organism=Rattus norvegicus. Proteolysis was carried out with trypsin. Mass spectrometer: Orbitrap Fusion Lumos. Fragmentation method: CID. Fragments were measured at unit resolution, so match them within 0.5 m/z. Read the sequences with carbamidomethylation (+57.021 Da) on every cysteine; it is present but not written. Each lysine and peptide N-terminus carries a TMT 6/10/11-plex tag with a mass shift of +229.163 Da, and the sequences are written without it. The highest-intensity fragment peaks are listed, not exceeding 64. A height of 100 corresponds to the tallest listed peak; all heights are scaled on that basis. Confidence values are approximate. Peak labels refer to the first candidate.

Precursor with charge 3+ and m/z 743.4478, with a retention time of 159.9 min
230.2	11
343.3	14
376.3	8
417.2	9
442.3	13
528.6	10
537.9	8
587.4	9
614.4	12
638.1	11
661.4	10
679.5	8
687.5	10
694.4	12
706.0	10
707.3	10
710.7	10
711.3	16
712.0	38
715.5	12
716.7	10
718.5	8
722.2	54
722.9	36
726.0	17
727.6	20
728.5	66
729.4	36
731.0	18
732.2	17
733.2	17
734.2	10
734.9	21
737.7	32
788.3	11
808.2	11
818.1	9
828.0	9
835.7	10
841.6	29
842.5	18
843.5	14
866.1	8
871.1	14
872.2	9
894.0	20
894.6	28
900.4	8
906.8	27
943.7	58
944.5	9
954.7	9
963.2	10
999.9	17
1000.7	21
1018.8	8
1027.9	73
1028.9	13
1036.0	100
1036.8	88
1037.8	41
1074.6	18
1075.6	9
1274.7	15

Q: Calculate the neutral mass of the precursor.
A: M = (m/z − 1.00728) × 3 = 2227.322 Da.

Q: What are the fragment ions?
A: 343.3 b1; 417.2 y3; 442.3 b2; 528.6 b8++; 537.9 y7++; 587.4 y8++; 614.4 b4; 638.1 y9++; 694.4 y10++; 711.3 b5-NH3; 728.5 b5; 729.4 b5 M+1; 737.7 p-H2O+++; 808.2 y12++; 841.6 b6; 842.5 b6 M+1; 894.0 y14++; 906.8 b13++; 943.7 y15++; 963.2 b14++; 1018.8 b15-H2O++; 1027.9 b15++; 1074.6 y7; 1075.6 y7 M+1; 1274.7 y9

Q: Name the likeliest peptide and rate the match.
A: LVTANIITVGNKELER
Chance of being right: 0.99

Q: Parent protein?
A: Arsenite methyltransferase (As3mt, Q8VHT6), residues 230 to 245.

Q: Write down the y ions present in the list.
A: y3, y7, y8, y9, y10, y12, y14 and y15.

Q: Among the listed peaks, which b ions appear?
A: b1, b2, b4, b5, b6, b8, b13, b14 and b15.